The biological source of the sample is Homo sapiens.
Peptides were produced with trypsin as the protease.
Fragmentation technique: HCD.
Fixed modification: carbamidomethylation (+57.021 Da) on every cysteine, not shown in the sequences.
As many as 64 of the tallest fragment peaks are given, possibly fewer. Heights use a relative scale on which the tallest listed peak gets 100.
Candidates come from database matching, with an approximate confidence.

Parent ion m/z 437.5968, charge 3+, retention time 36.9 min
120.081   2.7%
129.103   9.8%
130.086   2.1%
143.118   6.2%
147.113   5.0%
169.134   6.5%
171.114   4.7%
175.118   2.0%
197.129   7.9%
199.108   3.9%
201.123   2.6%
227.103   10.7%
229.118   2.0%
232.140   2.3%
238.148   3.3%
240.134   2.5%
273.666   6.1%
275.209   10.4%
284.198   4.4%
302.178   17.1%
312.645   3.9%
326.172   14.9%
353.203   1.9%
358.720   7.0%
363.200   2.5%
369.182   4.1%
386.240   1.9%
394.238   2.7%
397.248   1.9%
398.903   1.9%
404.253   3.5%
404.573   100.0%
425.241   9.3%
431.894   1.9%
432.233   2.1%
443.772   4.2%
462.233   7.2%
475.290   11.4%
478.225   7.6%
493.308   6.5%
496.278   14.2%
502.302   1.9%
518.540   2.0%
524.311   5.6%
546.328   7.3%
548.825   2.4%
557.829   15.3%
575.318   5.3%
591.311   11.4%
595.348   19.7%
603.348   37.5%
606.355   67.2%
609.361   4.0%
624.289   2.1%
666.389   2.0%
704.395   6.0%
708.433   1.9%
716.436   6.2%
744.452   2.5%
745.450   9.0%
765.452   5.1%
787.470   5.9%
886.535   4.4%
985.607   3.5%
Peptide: VPEVVALGAAEKK (0.99)
PTMs: none | Elemental formula: C59H103N15O18 | Calculated monoisotopic mass: 1309.7606 Da | Precursor mass error: +6.1 ppm | Explained intensity: 85% | Backbone bonds with an ion: 12 of 12 | Stretches of unproven order: none
Annotation: 404.57 [y12^3] | 606.36 [y12^2] | 603.35 [y6] | 595.35 [b6] | 302.18 [y6^2] | 557.83 [y11^2] | 326.17 [b3] | 496.28 [int. PEVVA] | 475.29 [y4] | 227.10 [int. PE] | 275.21 [y2] | 129.10 [y1-H2O] | 425.24 [b4] | 197.13 [b2] | 546.33 [y5] | 358.72 [y7^2] | 493.31 [y10^2] | 169.13 [a2] | 143.12 [int. VA-CO] | 716.44 [y7] | 273.67 [y5^2] | 787.47 [y8] | 524.31 [b5] | 765.45 [b8] | 147.11 [y1] | 171.11 [int. VA] | 886.54 [y9] | 284.20 [int. VAL] | 443.77 [y9^2] | 609.36 [int. PEVVAL] | 199.11 [int. PE-CO] | 404.25 [y3] | 985.61 [y10] | 238.15 [y4^2] | 394.24 [y8^2] | 201.12 [int. EV-CO] | 548.83 [y11-H2O^2] | 130.09 [y1-NH3] | 229.12 [int. EV] | 386.24 [y3-H2O] | 708.43 [b7] | 397.25 [a4]